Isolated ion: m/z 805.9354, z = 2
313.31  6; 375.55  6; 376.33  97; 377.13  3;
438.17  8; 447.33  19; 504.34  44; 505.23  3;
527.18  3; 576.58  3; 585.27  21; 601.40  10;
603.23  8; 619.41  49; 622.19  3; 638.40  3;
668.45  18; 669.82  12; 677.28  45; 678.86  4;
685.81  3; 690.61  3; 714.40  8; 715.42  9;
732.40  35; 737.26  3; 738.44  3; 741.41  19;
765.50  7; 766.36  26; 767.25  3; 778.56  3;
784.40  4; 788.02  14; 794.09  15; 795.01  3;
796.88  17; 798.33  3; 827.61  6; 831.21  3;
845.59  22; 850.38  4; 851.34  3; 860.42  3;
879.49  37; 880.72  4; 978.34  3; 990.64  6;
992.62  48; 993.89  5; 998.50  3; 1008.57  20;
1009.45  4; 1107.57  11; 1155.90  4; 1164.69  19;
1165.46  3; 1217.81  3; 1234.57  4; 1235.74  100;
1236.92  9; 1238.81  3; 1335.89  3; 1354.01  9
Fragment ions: b11 = 1235.74, y1 = 376.33, y4 = 619.41, b8 = 992.62, y10++ = 677.28, y3 = 504.34, b7 = 879.49, y5 = 732.40, b6 = 766.36, y6 = 845.59, b5-H2O = 585.27, y7 = 1008.57, b10 = 1164.69, y2 = 447.33, y11++ = 741.41, y10-H2O++ = 668.45, p-H2O++ = 796.88, b9 = 1107.57, y4-H2O = 601.40, y5-NH3 = 715.42, b11 isotope = 1236.92, b5 = 603.23, y5-H2O = 714.40, b4-H2O = 438.17, y7-H2O = 990.64, y6-H2O = 827.61, y7 isotope = 1009.45, b6 isotope = 767.25, y3 isotope = 505.23, y10-H2O = 1335.89, a6 = 738.44, y9-H2O = 1238.81, y1 isotope = 377.13
Possible peptides:
1. [+42.0106]-SQPTFYLLDGAK[+229.1629] (prob. 99%)
Elemental formula: C72[13C]4H116N15[15N]O22
Mass error: +0.5 ppm
Matched intensity: 83%
Bonds covered: 9 of 11
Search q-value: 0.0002
From protein: F/Y-rich N-terminus family protein (PAPYR_6236, A0ABQ8UIT3)
Protein's organism: Paratrimastix pyriformis
Stretches of unproven order: P3-F5

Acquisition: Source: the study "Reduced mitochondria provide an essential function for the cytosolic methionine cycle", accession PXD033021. The sample was obtained from Paratrimastix pyriformis. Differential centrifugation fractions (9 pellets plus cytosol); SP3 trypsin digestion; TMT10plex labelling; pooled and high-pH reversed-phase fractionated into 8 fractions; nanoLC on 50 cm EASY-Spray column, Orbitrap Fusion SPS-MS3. Conditions of this sample: material: cells; tmt channels: differential centrifugation subcellular fractions (LOPIT). Proteins were digested with trypsin. The fragmentation method was CID, and the measurements were made on Orbitrap Fusion. MS2 resolution: low (0.5 m/z tolerance).